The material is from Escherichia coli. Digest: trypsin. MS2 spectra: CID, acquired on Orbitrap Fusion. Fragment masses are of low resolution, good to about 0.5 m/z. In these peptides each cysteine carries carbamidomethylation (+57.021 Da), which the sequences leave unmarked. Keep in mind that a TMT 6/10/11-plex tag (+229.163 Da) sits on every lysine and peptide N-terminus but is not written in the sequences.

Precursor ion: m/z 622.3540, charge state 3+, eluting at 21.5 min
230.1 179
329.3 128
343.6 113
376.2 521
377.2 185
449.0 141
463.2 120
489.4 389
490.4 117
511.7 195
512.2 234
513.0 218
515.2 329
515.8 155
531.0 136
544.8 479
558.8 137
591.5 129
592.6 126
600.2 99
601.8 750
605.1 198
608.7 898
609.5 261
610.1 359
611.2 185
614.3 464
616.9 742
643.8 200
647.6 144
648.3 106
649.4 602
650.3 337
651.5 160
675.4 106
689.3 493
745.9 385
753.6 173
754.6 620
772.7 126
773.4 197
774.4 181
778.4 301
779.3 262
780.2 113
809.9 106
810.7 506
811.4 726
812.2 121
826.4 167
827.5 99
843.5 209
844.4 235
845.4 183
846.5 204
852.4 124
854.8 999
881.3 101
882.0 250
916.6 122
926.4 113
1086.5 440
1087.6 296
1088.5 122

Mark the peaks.
- y(1), 376.2
- y(1) M+1, 377.2
- y(5)(2+), 463.2
- y(2), 489.4
- y(2) M+1, 490.4
- y(6)(2+), 512.2
- b(9)(2+), 608.7
- y(3), 649.4
- y(3) M+1, 650.3
- b(10)(2+), 689.3
- b(11)(2+), 745.9
- y(4), 778.4
- b(6), 843.5

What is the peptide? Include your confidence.
1. RAVEGTPFECLK (99%)

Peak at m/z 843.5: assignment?
That peak, m/z 843.5, is b(6): the first 6 residues (RAVEGT), charge 1+.

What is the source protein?
Large ribosomal subunit protein uL10 (rplJ, P0A7J5), residues 62 to 73.